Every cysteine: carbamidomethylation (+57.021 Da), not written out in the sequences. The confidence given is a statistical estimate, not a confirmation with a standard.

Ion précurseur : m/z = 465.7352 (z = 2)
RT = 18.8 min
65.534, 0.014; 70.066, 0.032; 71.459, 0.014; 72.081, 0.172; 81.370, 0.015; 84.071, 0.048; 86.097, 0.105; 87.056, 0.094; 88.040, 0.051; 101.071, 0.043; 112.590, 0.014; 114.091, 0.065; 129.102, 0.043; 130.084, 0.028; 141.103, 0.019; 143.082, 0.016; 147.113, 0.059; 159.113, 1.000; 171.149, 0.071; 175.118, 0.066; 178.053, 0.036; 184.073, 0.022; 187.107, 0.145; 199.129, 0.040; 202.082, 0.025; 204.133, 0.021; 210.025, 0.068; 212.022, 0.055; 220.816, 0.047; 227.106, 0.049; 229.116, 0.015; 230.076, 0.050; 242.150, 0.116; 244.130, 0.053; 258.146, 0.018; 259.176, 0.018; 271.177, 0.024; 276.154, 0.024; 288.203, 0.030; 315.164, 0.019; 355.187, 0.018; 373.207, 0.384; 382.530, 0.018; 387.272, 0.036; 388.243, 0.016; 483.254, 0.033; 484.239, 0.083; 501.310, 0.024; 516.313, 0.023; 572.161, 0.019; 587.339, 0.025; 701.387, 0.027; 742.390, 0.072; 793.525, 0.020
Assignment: NDNAEVLR (0.99)
Modified residues: none; Molecular formula: C37H63N13O15; Explained intensity: 20%; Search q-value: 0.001; Protein: Bifunctional protein GlmU (glmU, Q04KU2); Location: 144-151; Taxon: Streptococcus pneumoniae; Measured neutral mass: 929.456 Da
Annotation:
- y(1)+, 175.118
- y(2)+, 288.203
- y(3)+, 387.272
- y(4)+, 516.313
- y(5)+, 587.339
- y(6)+, 701.387
- b(2)+, 230.076
- y(2)-NH3+, 271.177
- a(1)+, 87.056
- a(2)+, 202.082
- Imm-V, 72.081
- Imm-L/I, 86.097
- Imm-D, 88.040

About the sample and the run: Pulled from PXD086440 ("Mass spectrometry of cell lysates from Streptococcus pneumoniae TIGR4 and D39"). Species in the dataset: Streptococcus pneumoniae TIGR4 and Streptococcus pneumoniae D39. Sample details: strain: D39; genotype: wild type; material: cell lysate; extract: size-exclusion fractions 4-5, >10 kDa, SDS-PAGE band. Peptides were produced with trypsin as the protease. Recorded on Q Exactive HF.